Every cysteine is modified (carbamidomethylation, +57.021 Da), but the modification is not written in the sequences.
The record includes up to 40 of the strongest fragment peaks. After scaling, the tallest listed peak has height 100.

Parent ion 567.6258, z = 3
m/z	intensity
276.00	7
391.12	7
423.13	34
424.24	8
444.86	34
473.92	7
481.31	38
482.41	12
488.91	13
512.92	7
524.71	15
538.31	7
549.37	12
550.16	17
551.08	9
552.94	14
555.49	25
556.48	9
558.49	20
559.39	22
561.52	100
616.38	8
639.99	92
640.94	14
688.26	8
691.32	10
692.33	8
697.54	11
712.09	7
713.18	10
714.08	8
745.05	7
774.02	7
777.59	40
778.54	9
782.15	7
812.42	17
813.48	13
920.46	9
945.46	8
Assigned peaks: {"y2": 276.00, "y3": 423.13, "y4": 538.31, "y6++": 391.12, "b4": 481.31, "b6": 691.32, "b8": 920.46, "b9++": 524.71, "b11++": 639.99, "b12++": 713.18, "b13++": 777.59, "precursor-H2O+++": 561.52, "y3 iso1": 424.24, "b4 iso1": 482.41}
Candidate sequences: {"NRPIPLNDKDDFKE": "99%"}
Mods: none
Calculated mass: 1699.8529 Da
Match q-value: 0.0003
From protein: Uncharacterized protein (KP509_07G094800, A0A8T2UES5)
Residues: 407-420
Species: Ceratopteris richardii
Observed mass: 1699.856 Da
Stretches of unproven order: N1-I4, P5-L6, N7-D8

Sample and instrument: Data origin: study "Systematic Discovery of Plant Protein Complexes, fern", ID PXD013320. Organism of origin: Ceratopteris richardii. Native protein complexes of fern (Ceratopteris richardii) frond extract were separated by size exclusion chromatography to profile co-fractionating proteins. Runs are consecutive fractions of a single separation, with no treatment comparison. Conditions of this sample: run type: fraction series; material: frond extract; extract: native extract, size exclusion chromatography. Enzymatic digestion was performed using trypsin. Acquired on Orbitrap Fusion. Fragment tolerance: 0.5 m/z.